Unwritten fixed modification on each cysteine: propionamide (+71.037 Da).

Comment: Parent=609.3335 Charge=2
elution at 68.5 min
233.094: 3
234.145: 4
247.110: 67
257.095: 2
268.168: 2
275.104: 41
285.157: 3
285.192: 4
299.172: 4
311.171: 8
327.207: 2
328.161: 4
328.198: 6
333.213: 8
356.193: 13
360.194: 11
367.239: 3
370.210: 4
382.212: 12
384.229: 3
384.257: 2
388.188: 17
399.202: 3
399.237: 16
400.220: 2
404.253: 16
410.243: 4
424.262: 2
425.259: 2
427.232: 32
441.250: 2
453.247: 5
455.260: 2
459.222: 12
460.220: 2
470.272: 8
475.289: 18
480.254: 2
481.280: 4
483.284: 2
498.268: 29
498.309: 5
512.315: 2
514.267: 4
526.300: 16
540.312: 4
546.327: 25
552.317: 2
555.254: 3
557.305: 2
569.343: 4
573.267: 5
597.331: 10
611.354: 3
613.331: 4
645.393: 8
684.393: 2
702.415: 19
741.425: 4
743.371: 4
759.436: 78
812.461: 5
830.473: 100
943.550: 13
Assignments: none made
First choice: unknown

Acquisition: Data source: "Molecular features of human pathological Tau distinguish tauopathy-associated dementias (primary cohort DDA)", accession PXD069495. The sample is from Homo sapiens. Conditions of this sample: material: cerebral cortex; clinical group: Alzheimer disease; extract: sarkosyl-insoluble fraction. Digestion protease: trypsin. Instrument of acquisition: timsTOF Pro.